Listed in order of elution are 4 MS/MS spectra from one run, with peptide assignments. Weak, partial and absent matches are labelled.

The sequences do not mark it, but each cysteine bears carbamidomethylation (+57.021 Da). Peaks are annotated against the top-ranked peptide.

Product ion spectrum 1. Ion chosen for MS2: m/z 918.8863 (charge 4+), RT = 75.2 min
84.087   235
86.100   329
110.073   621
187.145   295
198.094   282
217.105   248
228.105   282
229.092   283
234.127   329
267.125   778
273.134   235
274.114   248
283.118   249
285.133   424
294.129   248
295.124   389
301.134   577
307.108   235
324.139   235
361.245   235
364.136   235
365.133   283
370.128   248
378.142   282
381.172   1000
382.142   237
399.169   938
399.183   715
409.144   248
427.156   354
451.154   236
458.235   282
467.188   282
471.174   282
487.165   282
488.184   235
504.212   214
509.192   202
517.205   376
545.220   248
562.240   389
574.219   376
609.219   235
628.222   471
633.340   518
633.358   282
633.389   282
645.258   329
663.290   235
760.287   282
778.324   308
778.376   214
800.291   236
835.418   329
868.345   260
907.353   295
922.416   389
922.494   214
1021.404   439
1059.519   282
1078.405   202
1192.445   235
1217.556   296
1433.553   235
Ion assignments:
- y3, 361.245
- y6, 633.358
- y8, 835.418
- y9, 922.416
- y10, 1059.519
- y12, 1217.556
- b3, 399.183
- b4, 562.240
- b5, 663.290
- b6, 778.324
- b7, 907.353
- b8, 1021.404
- b9, 1078.405
- b10, 1192.445
- b3-H2O, 381.172
- b3-NH3, 382.142
- b4-NH3, 545.220
- b5-H2O, 645.258
- b6-H2O, 760.287
- b13-H2O, 1433.553
- a2, 234.127
- internal GNG, 229.092
- internal HSSN[Deamidated], 427.156
- internal YTDE, 509.192
- internal HYTD, 517.205
- H immonium, 110.073
Match: NFHYTDENGNGTTINCGGSTNSNGTHSSN[Deamidated]GTNTLK (80%)
Neutral mass: 3671.516 Da

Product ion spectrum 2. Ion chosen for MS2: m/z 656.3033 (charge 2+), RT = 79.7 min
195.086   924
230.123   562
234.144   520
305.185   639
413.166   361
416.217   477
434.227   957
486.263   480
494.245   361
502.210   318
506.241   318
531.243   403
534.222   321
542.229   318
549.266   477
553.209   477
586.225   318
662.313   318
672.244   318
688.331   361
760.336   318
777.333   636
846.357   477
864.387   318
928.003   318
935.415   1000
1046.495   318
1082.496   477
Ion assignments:
- y2, 234.144
- y3, 305.185
- y4, 434.227
- y5, 549.266
- y6, 662.313
- y7, 777.333
- y8, 864.387
- y9, 935.415
- y10, 1082.496
- b2, 230.123
- y4-H2O, 416.217
- y5-H2O, 531.243
- y7-NH3, 760.336
- y8-H2O, 846.357
Match: TQFASDLDEASK (99%)
Mods: none | Formula: C55H86N14O23 | Monoisotopic mass: 1310.5990 Da | Intensity explained: 58% | Taxon: Helicobacter pylori | Neutral mass: 1310.592 Da

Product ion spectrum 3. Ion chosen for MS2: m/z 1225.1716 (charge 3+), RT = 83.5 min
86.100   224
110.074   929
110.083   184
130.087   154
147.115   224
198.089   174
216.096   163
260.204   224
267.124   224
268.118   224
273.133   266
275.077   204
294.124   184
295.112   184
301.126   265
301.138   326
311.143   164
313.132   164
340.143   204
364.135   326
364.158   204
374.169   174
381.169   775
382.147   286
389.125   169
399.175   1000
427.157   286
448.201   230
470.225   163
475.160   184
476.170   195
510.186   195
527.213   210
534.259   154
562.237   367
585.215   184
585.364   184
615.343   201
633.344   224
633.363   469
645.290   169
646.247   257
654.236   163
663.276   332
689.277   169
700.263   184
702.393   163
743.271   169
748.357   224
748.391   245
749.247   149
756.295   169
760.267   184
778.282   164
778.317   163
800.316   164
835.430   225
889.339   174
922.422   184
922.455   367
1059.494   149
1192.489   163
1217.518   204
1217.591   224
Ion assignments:
- y1, 147.115
- y2, 260.204
- y6, 633.363
- y7, 748.391
- y8, 835.430
- y9, 922.455
- y10, 1059.494
- y12, 1217.591
- b3, 399.175
- b4, 562.237
- b5, 663.276
- b6, 778.317
- b10, 1192.489
- y1-NH3, 130.087
- y6-H2O, 615.343
- b3-H2O, 381.169
- b3-NH3, 382.147
- b5-H2O, 645.290
- b5-NH3, 646.247
- b7-H2O, 889.339
- a4, 534.259
- internal NGTT, 374.169
- internal NCGG, 389.125
- internal HSSN[Deamidated], 427.157
- internal FHY, 448.201
- L/I immonium, 86.100
- H immonium, 110.074
Match: NFHYTDENGNGTTINCGGSTNSDGTHSSN[Deamidated]GTNTLK (90%)
Mods: deamidation on N29 | Formula: C146H221N47O63S | Monoisotopic mass: 3672.5255 Da | Intensity explained: 53% | Neutral mass: 3672.493 Da

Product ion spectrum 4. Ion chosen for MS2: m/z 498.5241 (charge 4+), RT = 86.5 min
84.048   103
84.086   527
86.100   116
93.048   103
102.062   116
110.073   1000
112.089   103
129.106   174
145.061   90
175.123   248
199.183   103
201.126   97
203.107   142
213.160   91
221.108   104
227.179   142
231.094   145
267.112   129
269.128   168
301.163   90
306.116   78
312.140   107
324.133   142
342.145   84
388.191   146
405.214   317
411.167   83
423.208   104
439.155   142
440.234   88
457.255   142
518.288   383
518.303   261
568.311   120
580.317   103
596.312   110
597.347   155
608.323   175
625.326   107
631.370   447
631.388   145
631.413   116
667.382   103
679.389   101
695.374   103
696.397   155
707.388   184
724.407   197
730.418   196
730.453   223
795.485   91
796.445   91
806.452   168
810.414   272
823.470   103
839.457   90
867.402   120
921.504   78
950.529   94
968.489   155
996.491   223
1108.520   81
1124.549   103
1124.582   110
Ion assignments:
- y1, 175.123
- y3, 405.214
- y3++, 203.107
- y4, 518.288
- y5, 631.370
- y6, 730.453
- b3, 301.163
- b4, 457.255
- b6, 625.326
- b7, 724.407
- b8, 823.470
- b11, 1124.582
- y3-NH3, 388.191
- b4-NH3, 440.234
- b6-NH3, 608.323
- b7-NH3, 707.388
- b8-NH3, 806.452
- b9-NH3, 921.504
- a6, 597.347
- a8, 795.485
- internal II-CO, 199.183
- internal VI, 213.160
- internal II, 227.179
- internal TE, 231.094
- internal EH, 267.112
- internal GEH-H2O, 306.116
- internal GEH, 324.133
- internal N[Deamidated]GEH, 439.155
- H immonium, 110.073
- R-NH3 immonium, 112.089
Match: KGDRPAVVN[Deamidated]GEHVIITER (55%); else KGDRPAVVNGEHVIITER with an M+1 precursor (40%)
Deamidation and a 13C precursor both add about 1 Da.
Taxon: Helicobacter pylori | Neutral mass: 1990.067 Da

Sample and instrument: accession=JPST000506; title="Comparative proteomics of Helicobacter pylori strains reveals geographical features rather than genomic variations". Recorded for this sample: organism: Helicobacter pylori. The proteins had been digested by trypsin.